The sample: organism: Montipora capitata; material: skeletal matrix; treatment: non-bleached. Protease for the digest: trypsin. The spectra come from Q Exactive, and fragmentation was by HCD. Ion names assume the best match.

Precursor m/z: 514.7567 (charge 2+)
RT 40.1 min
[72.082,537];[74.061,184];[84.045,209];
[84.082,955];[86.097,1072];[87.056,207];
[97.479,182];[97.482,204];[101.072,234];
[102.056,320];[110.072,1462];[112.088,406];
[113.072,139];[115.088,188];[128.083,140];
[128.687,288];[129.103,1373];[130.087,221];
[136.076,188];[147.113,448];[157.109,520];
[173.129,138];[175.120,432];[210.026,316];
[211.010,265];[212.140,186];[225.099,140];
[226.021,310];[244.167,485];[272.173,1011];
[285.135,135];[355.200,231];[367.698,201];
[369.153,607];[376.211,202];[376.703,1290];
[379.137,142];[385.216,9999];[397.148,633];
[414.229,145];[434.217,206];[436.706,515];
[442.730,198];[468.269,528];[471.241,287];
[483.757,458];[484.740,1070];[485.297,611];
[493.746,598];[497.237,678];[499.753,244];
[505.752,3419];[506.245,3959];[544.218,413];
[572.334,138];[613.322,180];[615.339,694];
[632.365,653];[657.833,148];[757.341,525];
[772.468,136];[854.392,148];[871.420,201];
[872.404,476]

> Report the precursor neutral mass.
1027.499 Da, i.e. (m/z − 1.00728) × 2.

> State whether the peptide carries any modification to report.
No, nothing to report.

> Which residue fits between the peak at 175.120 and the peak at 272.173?
Peak-to-peak difference 97.053; matches proline (P), residue mass 97.053.

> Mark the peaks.
y1 = 175.120 | y2 = 272.173 | y4 = 485.297 | y5 = 632.365 | y6²⁺ = 385.216 | y7²⁺ = 442.730 | y8²⁺ = 471.241 | b4 = 397.148 | b5 = 544.218 | b7 = 757.341 | b8 = 854.392 | y1-H2O = 157.109 | y4-NH3 = 468.269 | y5-NH3 = 615.339 | y6-NH3²⁺ = 376.703 | y7-NH3²⁺ = 434.217 | b4-H2O = 379.137 | a4 = 369.153 | parent-H2O²⁺ = 505.752 | parent-NH3²⁺ = 506.245 | internal HF = 285.135 | H immonium = 110.072 | R-NH3 immonium = 112.088

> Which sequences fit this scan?
SGDHFGRPR
Confidence: very high, 99%

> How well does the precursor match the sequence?
Calculated m/z: 514.7547; error: +4.0 ppm.

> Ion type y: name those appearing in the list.
y1, y2, y4, y5, y6, y7 and y8.

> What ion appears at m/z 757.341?
mz=757.341; ion=b7; description=the first 7 residues (SGDHFGR), charge 1+